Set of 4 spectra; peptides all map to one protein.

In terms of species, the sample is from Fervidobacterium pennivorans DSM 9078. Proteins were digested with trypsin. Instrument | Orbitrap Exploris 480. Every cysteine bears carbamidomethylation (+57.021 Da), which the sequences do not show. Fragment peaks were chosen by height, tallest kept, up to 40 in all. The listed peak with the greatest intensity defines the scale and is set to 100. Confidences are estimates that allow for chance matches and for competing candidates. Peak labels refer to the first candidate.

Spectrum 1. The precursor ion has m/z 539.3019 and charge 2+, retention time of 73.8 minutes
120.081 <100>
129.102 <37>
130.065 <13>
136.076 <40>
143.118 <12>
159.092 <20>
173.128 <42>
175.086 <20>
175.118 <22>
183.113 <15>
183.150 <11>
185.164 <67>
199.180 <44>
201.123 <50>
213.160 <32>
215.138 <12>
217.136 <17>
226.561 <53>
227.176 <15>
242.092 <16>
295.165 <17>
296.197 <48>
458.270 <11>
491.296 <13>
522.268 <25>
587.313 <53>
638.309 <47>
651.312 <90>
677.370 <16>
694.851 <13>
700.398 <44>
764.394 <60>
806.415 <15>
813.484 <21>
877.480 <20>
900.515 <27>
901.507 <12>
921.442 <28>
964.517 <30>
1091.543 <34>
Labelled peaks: y1 +R = 175.118, y4 +TM[Oxidation]V = 522.268, y5 +E = 651.312, y6 +I = 764.394, y7 +L = 877.480, y8 +S = 964.517, b2 +LS = 201.123, y4-CH4SO = 458.270, y5-CH4SO = 587.313, y6-CH4SO = 700.398, y7-CH4SO = 813.484, y8-CH4SO = 900.515, b2-H2O = 183.113, b3-H2O = 296.197, a2 = 173.128
Sequences that fit:
#1 LSLIETM[Oxidation]VR [0.99]

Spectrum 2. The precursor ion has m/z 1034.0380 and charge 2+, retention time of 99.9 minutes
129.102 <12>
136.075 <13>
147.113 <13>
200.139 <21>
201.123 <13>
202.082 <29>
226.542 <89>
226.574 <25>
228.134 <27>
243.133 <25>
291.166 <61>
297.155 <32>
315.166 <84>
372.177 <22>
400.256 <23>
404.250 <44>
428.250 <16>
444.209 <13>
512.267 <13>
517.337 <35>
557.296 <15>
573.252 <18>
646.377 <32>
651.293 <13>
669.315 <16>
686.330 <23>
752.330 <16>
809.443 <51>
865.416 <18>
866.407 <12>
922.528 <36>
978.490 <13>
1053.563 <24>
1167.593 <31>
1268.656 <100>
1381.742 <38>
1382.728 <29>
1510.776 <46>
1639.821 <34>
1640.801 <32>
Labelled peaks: y1 +K = 147.113, y3 +GS = 291.166, y4 +I = 404.250, y5 +L = 517.337, y6 +E = 646.377, y7 +Y = 809.443, y8 +L = 922.528, y9 +M = 1053.563, y11 +TN = 1268.656, y12 +I = 1381.742, y13 +E = 1510.776, y14 +E = 1639.821, b2 +LS = 201.123, b3 +N = 315.166, b4 +L = 428.250, b5 +E = 557.296, b6 +E = 686.330, y1-H2O = 129.102, b3-H2O = 297.155, a4 = 400.256, internal-NL-CO = 200.139, internal-SN = 202.082, internal-NL = 228.134, internal-LE = 243.133, internal-LEE = 372.177, internal-SNLE = 444.209, imm. Y = 136.075
Sequences that fit:
#1 LSNLEEITNMLYELIGSK [0.99]

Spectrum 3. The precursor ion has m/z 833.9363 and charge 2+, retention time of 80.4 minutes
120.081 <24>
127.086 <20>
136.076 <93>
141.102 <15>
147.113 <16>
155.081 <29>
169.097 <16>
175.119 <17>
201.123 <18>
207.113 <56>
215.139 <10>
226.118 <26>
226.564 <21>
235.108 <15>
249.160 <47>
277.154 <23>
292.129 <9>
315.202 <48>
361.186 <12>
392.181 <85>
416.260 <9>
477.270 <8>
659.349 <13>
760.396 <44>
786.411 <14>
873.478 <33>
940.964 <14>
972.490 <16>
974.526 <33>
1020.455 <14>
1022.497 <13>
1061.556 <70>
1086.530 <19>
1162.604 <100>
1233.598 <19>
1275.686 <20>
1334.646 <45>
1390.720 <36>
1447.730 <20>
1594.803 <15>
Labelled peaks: y1 +R = 175.119, y3 +IQ = 416.260, y5 +NE = 659.349, y6 +T = 760.396, y7 +L = 873.478, y8 +T = 974.526, y9 +S = 1061.556, y10 +T = 1162.604, y11 +I = 1275.686, y12 +D = 1390.720, b2 +LY = 277.154, b3 +D = 392.181, b11-H2O = 1233.598, a2 = 249.160, internal-IT = 215.139, imm. Y = 136.076
Sequences that fit:
#1 LYDITSTLTNEIQR [0.99]

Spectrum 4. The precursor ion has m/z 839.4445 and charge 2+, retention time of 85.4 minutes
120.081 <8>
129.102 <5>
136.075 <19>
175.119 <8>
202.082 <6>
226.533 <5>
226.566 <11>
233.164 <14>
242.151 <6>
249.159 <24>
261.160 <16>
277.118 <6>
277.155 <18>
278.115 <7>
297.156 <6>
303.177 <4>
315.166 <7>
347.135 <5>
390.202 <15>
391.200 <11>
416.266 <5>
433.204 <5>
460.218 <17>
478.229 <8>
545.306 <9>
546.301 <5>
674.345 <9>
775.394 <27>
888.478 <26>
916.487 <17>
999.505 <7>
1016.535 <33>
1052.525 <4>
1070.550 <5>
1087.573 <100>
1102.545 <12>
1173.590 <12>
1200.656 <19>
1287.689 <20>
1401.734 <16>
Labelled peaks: y1 +R = 175.119, y2 +Q = 303.177, y3 +L = 416.266, y4 +E = 545.306, y5 +E = 674.345, y6 +T = 775.394, y7 +L = 888.478, y8 +Q = 1016.535, y9 +A = 1087.573, y10 +I = 1200.656, y11 +S = 1287.689, y12 +N = 1401.734, b2 +LY = 277.155, b3 +N = 391.200, b4 +S = 478.229, y8-NH3 = 999.505, y9-NH3 = 1070.550, b4-H2O = 460.218, a2 = 249.159, internal-NS = 202.082, internal-QL = 242.151, internal-YN = 278.115, internal-NSI-H2O = 297.156, internal-NSI = 315.166, imm. Y = 136.075
Sequences that fit:
#1 LYNSIAQLTEELQR [0.99]
Apparently also in the isolation window: IFEIAGEPFNLNSPK, 2+, precursor 838.44. Ions: b2 = 261.160, b3 = 390.202, y8 = 916.487, y10 = 1102.545, y11 = 1173.590

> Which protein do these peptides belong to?
Uncharacterized protein (Ferpe_1377, H9UD60).

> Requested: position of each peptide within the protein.
LSNLEEITNMLYELIGSK (65-82), LYDITSTLTNEIQR (182-195), LYNSIAQLTEELQR (324-337), LSLIETMVR (342-350).

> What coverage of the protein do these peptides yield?
Residues covered: 55; residues in the protein: 358; coverage: 15%.